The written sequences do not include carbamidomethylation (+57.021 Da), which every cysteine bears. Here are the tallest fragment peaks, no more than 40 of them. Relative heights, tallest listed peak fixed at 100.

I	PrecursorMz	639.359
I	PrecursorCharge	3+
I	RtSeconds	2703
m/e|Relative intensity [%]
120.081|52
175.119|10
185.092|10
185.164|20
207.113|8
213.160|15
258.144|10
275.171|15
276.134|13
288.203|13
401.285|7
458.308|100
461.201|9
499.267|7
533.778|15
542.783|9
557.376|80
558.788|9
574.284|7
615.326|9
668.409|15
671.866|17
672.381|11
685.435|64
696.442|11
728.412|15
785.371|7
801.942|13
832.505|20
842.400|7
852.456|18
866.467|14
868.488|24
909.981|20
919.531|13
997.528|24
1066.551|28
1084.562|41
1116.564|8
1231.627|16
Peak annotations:
y4	458.308
y5	557.376
y6	685.435
imm. F	120.081
b10	1084.562
b10-H2O	1066.551
b8	868.488
b9	997.528
y7	832.505
a2	185.164
y15^2+	852.456
b11	1231.627
y6-NH3	668.409
b10-H2O^2+	533.778
b2	213.160
int FQ	276.134
y2	288.203
y8	919.531
b6	696.442
y1	175.119
b10^2+	542.783
y3	401.285
b9^2+	499.267
ID: LVIRDVGDESFQVGILR
Probability: 99%
Elemental formula: C85H142N24O26
Calculated monoisotopic mass: 1915.0527 Da
Bonds covered: 11 of 16
Residues whose order the peaks leave open: L1-V2, I3-V6, G7-D8

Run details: Sample details: run type: standard. Frag. method: HCD. These are synthetic peptides, not a digest.